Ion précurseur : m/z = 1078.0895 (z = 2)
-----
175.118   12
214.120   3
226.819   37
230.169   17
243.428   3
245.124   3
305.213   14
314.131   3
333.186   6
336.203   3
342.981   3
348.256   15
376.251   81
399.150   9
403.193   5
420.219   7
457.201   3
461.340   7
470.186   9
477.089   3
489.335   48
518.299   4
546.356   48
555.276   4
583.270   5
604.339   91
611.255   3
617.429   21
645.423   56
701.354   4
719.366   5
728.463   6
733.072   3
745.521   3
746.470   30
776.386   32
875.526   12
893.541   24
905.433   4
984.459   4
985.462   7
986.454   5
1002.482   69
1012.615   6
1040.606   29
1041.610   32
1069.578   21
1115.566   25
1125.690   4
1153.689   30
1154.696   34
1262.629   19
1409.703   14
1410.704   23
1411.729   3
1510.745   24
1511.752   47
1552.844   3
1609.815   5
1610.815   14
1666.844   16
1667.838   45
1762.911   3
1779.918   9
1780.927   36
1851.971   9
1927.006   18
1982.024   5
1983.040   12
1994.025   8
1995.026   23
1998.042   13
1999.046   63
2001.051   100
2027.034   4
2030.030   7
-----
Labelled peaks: 604.339: y6 | 376.251: b1 | 1002.482: y10 | 645.423: b4 | 489.335: b2 | 546.356: b3 | 1154.696: b8 isotope | 1041.610: b7 isotope | 776.386: y8 | 1153.689: b8 | 746.470: b5 | 1040.606: b7 | 1115.566: y11 | 1510.745: y14 | 893.541: b6 | 1410.704: y13 isotope | 1069.578: precursor-NH3 2+ | 617.429: a4 | 1262.629: y12 | 1666.844: y16 | 348.256: a1 | 1409.703: y13 | 305.213: cleaved tag | 175.118: y1 | 875.526: b6-H2O | 1779.918: y17 | 470.186: PEGDA internal | 399.150: PEGD internal | 461.340: a2 | 420.219: y4 | 985.462: y10-NH3 | 1012.615: a7 | 333.186: y3 | 728.463: b5-H2O | 403.193: y4-NH3 | 1609.815: y15 | 583.270: PEGDAI internal | 719.366: y7 | 1125.690: a8 | 905.433: y9 | 701.354: y7-H2O | 245.124: y2-NH3 | 1762.911: y17-NH3
Candidate sequences:
#1 (tmtpro)-ALGVTFFLPEGDAISASR 99%
Modifications: a TMTpro tag on the N-terminus
Chemical formula: C92[13C]7H156N22[15N]2O29
Monoisotopic mass: 2154.1646 Da
Mass error: -0.1 ppm
Explained intensity: 65%
Cleavages seen: 15 of 17
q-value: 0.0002
Order not shown by the fragments: A13-I14, A16-S17

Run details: Proteolysis: trypsin. Spectrometer: Orbitrap Fusion Lumos.